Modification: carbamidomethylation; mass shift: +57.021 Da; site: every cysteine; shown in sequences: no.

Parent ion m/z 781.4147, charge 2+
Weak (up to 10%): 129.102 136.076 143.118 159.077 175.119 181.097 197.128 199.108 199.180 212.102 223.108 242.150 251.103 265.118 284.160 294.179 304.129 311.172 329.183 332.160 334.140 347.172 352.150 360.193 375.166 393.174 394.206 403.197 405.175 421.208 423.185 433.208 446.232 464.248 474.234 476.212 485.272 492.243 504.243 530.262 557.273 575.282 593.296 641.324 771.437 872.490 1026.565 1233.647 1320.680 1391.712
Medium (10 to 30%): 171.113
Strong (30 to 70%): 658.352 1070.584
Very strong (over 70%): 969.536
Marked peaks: {"175.119": "y1 +R", "658.352": "y6", "771.437": "y7 +I", "872.490": "y8 +T", "969.536": "y9 +P", "485.272": "y9++", "1070.584": "y10 +T", "1233.647": "y11 +Y", "1320.680": "y12 +S", "1391.712": "y13 +A", "171.113": "b2 +VA", "242.150": "b3 +A", "329.183": "b4 +S", "492.243": "b5 +Y", "593.296": "b6 +T", "641.324": "y6-NH3", "311.172": "b4-H2O", "474.234": "b5-H2O", "575.282": "b6-H2O", "143.118": "a2", "464.248": "a5", "159.077": "AS internal", "181.097": "TP-H2O internal", "199.108": "TP internal", "223.108": "SY-CO internal", "251.103": "SY internal", "265.118": "YT internal", "284.160": "PSV internal", "334.140": "SYT-H2O internal", "352.150": "SYT internal", "393.174": "AASY internal", "423.185": "ASYT internal", "136.076": "immonium Y"}
Leading candidate: VAASYTPTIPSVAER [near certain, 99%]
Calculated monoisotopic mass: 1560.8148 Da
Explained intensity: 86%
Bond coverage: 9 of 14
From protein: Putative FAD-dependent, fixCX-like electron-transfer flavoprotein (fixC, A0A060HIH7)
Residues: 532-546
Taxon: Nitrososphaera viennensis
Measured neutral mass: 1560.815 Da
Order taken from the database: V1-A2, P10-E14

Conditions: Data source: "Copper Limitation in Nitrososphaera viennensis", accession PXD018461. Sample origin: Nitrososphaera viennensis EN76. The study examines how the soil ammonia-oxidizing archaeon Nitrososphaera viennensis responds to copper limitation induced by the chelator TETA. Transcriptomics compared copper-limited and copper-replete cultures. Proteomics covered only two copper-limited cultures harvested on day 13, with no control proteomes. Sample conditions: strain: EN76; material: cells; treatment: copper limitation (TETA chelator); time: 13 days; extract: TRIzol protein extract. Enzymatic digestion was performed using trypsin. Data acquired on Q Exactive Plus. The software merged each recognised isotope cluster into one peak at charge 1.